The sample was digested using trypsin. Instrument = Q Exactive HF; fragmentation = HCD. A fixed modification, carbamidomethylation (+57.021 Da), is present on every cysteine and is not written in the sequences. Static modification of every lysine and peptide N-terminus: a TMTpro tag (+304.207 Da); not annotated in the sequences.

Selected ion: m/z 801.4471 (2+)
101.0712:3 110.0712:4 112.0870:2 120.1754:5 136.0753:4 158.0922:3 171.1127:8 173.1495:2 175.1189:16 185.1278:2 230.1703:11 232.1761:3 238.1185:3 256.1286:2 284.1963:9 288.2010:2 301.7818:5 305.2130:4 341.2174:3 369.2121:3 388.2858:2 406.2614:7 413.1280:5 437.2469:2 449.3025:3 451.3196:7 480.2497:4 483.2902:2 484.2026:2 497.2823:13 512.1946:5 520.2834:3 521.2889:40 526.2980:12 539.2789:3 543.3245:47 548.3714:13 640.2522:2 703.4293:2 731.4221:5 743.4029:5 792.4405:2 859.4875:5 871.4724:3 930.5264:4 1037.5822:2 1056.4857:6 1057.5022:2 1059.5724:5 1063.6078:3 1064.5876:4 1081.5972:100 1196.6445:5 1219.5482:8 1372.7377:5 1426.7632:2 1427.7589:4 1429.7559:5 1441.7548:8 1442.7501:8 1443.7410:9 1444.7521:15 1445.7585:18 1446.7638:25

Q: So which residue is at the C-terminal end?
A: Arginine [R].

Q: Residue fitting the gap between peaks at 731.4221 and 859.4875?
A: The distance between the peaks is 128.0654, which fits the residue mass of glutamine (Q), 128.0586.

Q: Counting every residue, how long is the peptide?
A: 12 amino acid residues.

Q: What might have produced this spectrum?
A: TDPLQAEPGTIR (99%)

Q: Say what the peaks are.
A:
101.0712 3 immonium Q
110.0712 4 unknown
112.0870 2 immonium R-NH3
120.1754 5 unknown
136.0753 4 unknown
158.0922 3 y1-NH3
171.1127 8 unknown
173.1495 2 unknown
175.1189 16 y1
185.1278 2 unknown
230.1703 11 unknown
232.1761 3 unknown
238.1185 3 internal PGT-H2O
256.1286 2 internal PGT
284.1963 9 unknown
288.2010 2 y2
301.7818 5 unknown
305.2130 4 intact tag
341.2174 3 unknown
369.2121 3 internal PGTI
388.2858 2 unknown
406.2614 7 b1
413.1280 5 unknown
437.2469 2 unknown
449.3025 3 unknown
451.3196 7 unknown
480.2497 4 unknown
483.2902 2 unknown
484.2026 2 unknown
497.2823 13 unknown
512.1946 5 unknown
520.2834 3 unknown
521.2889 40 b2
526.2980 12 y5-NH3
539.2789 3 internal PLQAE
543.3245 47 y5
548.3714 13 unknown
640.2522 2 unknown
703.4293 2 a4
731.4221 5 b4
743.4029 5 y7
792.4405 2 precursor-H2O++
859.4875 5 b5
871.4724 3 y8
930.5264 4 b6
1037.5822 2 unknown
1056.4857 6 unknown
1057.5022 2 unknown
1059.5724 5 b7
1063.6078 3 y10-H2O
1064.5876 4 y10-NH3
1081.5972 100 y10
1196.6445 5 y11
1219.5482 8 unknown
1372.7377 5 unknown
1426.7632 2 unknown
1427.7589 4 b11
1429.7559 5 unknown
1441.7548 8 unknown
1442.7501 8 unknown
1443.7410 9 unknown
1444.7521 15 unknown
1445.7585 18 unknown
1446.7638 25 unknown

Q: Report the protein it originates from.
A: Nucleoside diphosphate kinase II, chloroplastic (NDPK2, O64903), residues 173 to 184 (not unique: other genes encoding it, 1).

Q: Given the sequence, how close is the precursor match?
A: Theory gives m/z 801.4445; the error is then +3.2 ppm.

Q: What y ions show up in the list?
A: y1, y2, y5, y7, y8, y10 and y11.

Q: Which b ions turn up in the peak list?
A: b1, b2, b4, b5, b6, b7 and b11.